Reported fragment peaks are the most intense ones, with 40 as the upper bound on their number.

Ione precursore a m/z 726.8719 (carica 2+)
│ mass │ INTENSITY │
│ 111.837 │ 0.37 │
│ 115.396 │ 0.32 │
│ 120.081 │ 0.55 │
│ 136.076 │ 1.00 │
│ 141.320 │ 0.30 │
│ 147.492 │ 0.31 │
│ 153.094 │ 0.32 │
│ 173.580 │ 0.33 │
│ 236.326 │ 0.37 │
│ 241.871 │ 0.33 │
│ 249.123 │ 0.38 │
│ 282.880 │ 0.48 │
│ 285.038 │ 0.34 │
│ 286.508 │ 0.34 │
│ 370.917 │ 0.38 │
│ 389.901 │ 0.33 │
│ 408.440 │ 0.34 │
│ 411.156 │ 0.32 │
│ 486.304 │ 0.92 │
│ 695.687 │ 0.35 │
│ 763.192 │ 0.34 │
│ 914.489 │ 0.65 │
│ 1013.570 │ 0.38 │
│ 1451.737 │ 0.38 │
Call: EFYVALEDLPTR
Conf.: strong, 90%
Chemical formula: C67H101N15O21
Precursor mass error: -0.3 ppm
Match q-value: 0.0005
Protein: DNA replication licensing factor MCM6 (MCM6, A0A671TUN1)
Residues: 110-121
Species: Sparus aurata
Stretches of unproven order: E1-Y3, A5-D8, L9-R12
Annotation: 120.081 F immonium, 136.076 Y immonium, 249.123 a2, 486.304 y4, 914.489 y8, 1013.570 y9

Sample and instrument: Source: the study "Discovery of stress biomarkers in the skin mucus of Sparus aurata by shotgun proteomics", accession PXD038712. Biological source: Sparus aurata. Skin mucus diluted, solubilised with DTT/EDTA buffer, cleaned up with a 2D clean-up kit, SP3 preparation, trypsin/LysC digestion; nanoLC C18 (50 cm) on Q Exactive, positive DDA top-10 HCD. Peptides were produced with trypsin as the protease. Instrument for these spectra: Q Exactive.